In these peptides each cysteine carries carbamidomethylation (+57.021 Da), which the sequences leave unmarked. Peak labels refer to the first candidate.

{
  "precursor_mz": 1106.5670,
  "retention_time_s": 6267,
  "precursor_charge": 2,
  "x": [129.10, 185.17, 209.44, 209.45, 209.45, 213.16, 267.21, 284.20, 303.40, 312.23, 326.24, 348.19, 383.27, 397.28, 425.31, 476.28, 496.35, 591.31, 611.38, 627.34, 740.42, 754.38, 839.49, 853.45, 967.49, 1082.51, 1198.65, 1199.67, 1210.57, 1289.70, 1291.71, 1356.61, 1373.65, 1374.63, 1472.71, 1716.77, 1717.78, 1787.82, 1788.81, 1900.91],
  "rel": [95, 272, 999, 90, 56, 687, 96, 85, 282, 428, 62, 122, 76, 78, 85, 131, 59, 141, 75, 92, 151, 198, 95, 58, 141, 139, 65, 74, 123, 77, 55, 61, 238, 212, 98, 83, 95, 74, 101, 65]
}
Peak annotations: y1-H2O at 129.10 | a2 at 185.17 | b2 at 213.16 | internal-VLA at 284.20 | b3 at 312.23 | internal-LVL at 326.24 | y3 at 348.19 | internal-LVLA at 397.28 | b4 at 425.31 | y4 at 476.28 | b5 at 496.35 | y5 at 591.31 | b6 at 611.38 | b7 at 740.42 | y6 at 754.38 | b8 at 839.49 | y7 at 853.45 | y8 at 967.49 | y9 at 1082.51 | y10 at 1210.57 | y11-NH3 at 1356.61 | y11 at 1373.65 | y12 at 1472.71 | y14 at 1716.77 | y14 M+1 at 1717.78 | y15 at 1787.82 | y15 M+1 at 1788.81 | y16 at 1900.91
Assignment: VLVLADEVYQDNVYDKNSK (0.99)
Monoisotopic mass: 2211.1059 Da | Precursor mass error: +6.1 ppm | Matched intensity: 65% | Bond coverage: 15 of 18 | Protein: alanine transaminase (Alat, Q9VYD9) | Location: 347-365 | Organism: Drosophila melanogaster

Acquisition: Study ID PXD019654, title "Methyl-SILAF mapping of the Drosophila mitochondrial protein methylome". Sample origin: Drosophila melanogaster. The protease here was trypsin. MS/MS fragmentation: HCD.